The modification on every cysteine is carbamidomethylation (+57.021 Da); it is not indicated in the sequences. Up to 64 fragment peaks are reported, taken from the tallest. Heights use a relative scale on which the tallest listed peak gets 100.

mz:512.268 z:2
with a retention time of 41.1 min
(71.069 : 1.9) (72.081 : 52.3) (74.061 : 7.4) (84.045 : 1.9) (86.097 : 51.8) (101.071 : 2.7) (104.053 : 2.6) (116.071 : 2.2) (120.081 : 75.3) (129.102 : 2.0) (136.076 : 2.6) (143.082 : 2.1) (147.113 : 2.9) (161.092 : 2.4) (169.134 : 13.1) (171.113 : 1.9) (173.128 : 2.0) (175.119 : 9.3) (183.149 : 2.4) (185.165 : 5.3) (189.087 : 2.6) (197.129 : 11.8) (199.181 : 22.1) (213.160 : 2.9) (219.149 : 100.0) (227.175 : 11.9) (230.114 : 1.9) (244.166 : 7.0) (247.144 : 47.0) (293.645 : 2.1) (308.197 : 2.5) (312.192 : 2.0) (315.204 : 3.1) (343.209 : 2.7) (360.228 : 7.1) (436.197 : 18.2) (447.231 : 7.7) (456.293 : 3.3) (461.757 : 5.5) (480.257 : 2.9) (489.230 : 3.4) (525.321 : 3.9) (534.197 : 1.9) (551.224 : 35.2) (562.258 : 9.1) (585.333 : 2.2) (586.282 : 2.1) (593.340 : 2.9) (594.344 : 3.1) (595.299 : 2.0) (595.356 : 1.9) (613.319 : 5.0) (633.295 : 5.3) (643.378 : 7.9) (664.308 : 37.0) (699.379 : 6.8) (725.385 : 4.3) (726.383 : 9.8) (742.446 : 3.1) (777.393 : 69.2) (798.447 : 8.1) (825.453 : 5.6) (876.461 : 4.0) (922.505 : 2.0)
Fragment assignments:
  175.12 y1
  436.20 y3
  551.22 y4
  664.31 y5
  777.39 y6
  876.46 y7
  247.14 b2
  360.23 b3
  534.20 y4-NH3
  219.15 a2
  185.17 int VL-CO
  199.18 int LI-CO
  213.16 int VL
  227.18 int LI
  72.08 imm V
  74.06 imm T
  86.10 imm L/I
  120.08 imm F
Call: FVLIDCTR
Certainty: 99%
Mods: only the fixed ones | Monoisotopic mass: 1022.5219 Da | Explained intensity: 75% | Bond coverage: 6 of 7 | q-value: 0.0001 | Species: Synechocystis sp. | Measured neutral mass: 1022.521 Da | Stretches of unproven order: C6-T7

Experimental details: Sample organism: Synechocystis sp. PCC 6803 substr. GT-I. Recorded for this sample: strain: PCC 6803 substrain GT-I; material: cells; medium: BG-11; setting: turbidostat photobioreactor, artificial day-night light regime, 7% CO2. Protein cleavage by trypsin. Which instrument and fragmentation? Q Exactive HF and HCD.